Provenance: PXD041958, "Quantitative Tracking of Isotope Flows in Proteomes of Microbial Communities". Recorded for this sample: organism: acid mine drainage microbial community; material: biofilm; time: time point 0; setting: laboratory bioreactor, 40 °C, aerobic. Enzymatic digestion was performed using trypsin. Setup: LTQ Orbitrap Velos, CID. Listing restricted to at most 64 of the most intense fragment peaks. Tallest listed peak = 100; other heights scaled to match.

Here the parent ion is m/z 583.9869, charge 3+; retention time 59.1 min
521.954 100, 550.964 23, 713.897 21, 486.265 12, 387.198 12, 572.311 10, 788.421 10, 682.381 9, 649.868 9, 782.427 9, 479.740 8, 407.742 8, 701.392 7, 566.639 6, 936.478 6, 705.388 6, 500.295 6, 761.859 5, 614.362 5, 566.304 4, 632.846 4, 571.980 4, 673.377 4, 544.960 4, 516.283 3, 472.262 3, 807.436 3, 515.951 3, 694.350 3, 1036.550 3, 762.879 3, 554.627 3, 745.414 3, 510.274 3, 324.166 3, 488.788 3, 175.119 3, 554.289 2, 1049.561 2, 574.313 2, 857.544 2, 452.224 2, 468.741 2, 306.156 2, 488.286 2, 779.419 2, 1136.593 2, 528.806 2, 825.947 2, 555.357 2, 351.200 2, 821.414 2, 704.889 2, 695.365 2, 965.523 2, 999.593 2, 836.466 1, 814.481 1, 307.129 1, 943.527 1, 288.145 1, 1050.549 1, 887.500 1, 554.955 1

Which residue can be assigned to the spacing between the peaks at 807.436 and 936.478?
Here the gap is 129.042, a match for glutamate (E) with its residue mass of 129.043.

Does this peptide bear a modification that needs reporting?
The answer is no.

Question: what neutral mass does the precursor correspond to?
The calculation (m/z − 1.00728) × 3 returns 1748.939 Da.

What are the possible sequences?
VSHQELIELSKVPDR
Reliability: 99%

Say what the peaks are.
175.119,y1
387.198,y3
486.265,y4
614.362,y5
701.392,y6
351.200,y6++
814.481,y7
407.742,y7++
943.527,y8
472.262,y8++
528.806,y9++
649.868,y11++
713.897,y12++
782.427,y13++
521.954,y13+++
825.947,y14++
550.964,y14+++
324.166,b3
452.224,b4
694.350,b6
807.436,b7
936.478,b8
468.741,b8++
1049.561,b9
1136.593,b10
632.846,b11++
682.381,b12++
788.421,b14++
704.889,y12-H2O++
705.388,y12-NH3++
306.156,b3-H2O
516.283,b9-H2O++
673.377,b12-H2O++
779.419,b14-H2O++